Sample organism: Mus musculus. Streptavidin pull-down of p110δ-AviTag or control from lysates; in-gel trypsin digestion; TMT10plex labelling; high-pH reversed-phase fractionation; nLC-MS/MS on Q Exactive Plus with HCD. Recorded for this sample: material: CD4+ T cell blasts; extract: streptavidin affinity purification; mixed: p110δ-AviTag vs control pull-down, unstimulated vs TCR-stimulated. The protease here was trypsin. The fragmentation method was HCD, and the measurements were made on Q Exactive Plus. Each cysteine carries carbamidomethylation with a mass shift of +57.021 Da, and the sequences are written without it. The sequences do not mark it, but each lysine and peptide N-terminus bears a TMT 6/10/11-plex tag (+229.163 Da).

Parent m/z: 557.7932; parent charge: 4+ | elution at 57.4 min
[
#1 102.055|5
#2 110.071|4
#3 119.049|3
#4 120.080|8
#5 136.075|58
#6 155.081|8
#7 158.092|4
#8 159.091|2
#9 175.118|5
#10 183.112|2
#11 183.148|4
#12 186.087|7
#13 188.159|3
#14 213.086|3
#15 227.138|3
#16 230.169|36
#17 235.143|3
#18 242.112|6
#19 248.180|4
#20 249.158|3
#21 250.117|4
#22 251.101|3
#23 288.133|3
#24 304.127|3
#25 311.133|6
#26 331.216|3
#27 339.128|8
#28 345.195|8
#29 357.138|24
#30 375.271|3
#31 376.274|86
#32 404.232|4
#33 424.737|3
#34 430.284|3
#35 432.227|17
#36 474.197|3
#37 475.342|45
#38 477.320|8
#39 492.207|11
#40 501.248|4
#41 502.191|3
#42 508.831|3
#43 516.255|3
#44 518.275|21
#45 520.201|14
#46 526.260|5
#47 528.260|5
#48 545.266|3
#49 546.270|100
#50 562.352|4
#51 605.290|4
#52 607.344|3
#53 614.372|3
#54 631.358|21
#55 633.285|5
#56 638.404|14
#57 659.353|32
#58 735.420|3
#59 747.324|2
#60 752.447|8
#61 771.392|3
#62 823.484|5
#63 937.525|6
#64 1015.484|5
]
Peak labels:
m/z 136.075: imm. Y
m/z 155.081: internal-PG
m/z 158.092: internal-NA-CO
m/z 186.087: internal-NA
m/z 230.169: cleaved tag
m/z 242.112: internal-PGS
m/z 345.195: b1
m/z 357.138: internal-PGSD
m/z 376.274: y1
m/z 404.232: a2
m/z 432.227: b2
m/z 475.342: y2
m/z 518.275: a3
m/z 520.201: internal-PGSDY
m/z 528.260: b3-H2O
m/z 546.270: b3
m/z 607.344: y8++
m/z 631.358: a4
m/z 633.285: internal-PGSDYI
m/z 638.404: y3
m/z 659.353: b4
m/z 735.420: y4-NH3
m/z 752.447: y4
m/z 823.484: y5
m/z 937.525: y6
m/z 1015.484: b8
Potential peptides:
1) DSNIPGSDYINANYVK: 99%
Error: -4.0 ppm; Bond coverage: 11 of 15; Precursor neutral mass: 2227.144 Da